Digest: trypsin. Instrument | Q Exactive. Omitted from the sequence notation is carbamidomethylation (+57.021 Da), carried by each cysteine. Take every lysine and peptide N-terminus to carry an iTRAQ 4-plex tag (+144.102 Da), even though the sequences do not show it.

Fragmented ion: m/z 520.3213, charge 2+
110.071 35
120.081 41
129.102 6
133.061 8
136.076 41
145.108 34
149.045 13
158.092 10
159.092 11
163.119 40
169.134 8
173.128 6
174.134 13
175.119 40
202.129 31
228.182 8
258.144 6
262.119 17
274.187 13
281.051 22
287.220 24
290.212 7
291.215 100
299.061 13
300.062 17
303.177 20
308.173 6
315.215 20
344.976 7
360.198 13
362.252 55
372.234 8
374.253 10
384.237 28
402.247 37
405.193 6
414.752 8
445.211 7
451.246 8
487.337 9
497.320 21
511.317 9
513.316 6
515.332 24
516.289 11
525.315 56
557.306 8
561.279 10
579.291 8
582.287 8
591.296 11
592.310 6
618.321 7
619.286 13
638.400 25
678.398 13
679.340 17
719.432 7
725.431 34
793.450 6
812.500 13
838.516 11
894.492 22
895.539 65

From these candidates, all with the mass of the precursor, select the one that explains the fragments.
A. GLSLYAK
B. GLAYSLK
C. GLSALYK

A: GLSLYAK.

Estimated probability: 0.99
Peaks accounted for:
Y immonium 136.076
intact tag 145.108
a1 174.134
b1 202.129
y1-NH3 274.187
a2 287.220
y1 291.215
b2 315.215
y2 362.252
a3 374.253
b3-H2O 384.237
b3 402.247
a4 487.337
b4-H2O 497.320
prec-H2O^2 511.317
b4 515.332
y3 525.315
y4 638.400
b5 678.398
y5 725.431
y6 838.516